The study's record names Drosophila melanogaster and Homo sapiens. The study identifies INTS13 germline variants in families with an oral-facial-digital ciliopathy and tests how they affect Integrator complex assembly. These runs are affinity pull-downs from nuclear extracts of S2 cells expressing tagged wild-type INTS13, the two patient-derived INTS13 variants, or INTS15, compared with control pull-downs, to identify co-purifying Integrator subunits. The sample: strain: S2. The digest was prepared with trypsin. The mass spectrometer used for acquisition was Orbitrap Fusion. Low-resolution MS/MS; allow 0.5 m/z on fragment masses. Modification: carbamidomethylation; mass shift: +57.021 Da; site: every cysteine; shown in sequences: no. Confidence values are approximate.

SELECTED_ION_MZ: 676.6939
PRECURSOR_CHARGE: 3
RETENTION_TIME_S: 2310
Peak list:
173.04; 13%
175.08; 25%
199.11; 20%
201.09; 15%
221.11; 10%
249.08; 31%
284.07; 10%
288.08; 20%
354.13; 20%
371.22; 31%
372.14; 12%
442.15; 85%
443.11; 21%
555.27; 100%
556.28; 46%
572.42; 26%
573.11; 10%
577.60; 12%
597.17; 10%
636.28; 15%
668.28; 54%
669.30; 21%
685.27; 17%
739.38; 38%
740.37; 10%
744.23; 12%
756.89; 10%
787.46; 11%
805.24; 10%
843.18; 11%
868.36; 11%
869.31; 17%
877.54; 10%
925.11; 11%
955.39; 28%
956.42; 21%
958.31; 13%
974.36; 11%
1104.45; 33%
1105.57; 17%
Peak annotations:
173.04: a_2
175.08: y_1
201.09: b_2
354.13: y_3-17
371.22: y_3
442.15: y_4
555.27: y_5
556.28: y_5+i
636.28: b_11-18^2
668.28: y_6
669.30: y_6+i
685.27: b_6
739.38: y_7
740.37: y_7+i
868.36: y_8
955.39: y_9
956.42: y_9+i
958.31: y_17^2
974.36: b_8
Proposed sequence: ISIEELCEVSEALIAPVR (prob. 0.99)
Mods: only the fixed ones | Molecular formula: C88H150N22O30S | Precursor error: -0.5 ppm | Intensity explained: 64% | Backbone bonds with an ion: 12 of 17 | Protein: E3 ubiquitin-protein ligase hyd (hyd, P51592) | Order not shown by the fragments: I3-L6, C7-E8, P16-V17